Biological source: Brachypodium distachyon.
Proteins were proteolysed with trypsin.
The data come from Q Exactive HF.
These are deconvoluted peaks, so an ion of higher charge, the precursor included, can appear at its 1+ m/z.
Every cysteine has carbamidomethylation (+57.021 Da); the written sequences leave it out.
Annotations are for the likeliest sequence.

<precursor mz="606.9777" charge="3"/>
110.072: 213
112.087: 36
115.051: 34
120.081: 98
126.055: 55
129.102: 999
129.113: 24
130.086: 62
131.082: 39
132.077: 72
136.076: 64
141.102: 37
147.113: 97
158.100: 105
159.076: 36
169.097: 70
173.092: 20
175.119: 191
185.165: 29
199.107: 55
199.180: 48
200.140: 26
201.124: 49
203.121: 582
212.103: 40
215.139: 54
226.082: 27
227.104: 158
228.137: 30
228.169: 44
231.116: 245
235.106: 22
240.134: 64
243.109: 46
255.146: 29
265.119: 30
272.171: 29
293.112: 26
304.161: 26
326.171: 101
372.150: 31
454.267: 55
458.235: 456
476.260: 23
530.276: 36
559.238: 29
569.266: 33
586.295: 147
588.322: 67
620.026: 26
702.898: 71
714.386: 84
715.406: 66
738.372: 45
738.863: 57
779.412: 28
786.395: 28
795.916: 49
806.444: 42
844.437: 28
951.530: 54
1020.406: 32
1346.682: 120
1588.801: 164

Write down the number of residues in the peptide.
The peptide has 15 residues.

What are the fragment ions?
112.09 (R-NH3 immonium) | 120.08 (F immonium) | 129.11 (R immonium) | 175.12 (y1) | 203.12 (a2) | 231.12 (b2) | 304.16 (y2) | 458.24 (y4) | 530.28 (y13+++) | 569.27 (y5-NH3) | 586.30 (y5) | 714.39 (y6) | 738.37 (y12++) | 786.40 (y13-NH3++) | 1346.68 (y11) | 1588.80 (y13)

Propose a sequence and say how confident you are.
MVIEKENNFKQPGER
Conf.: confident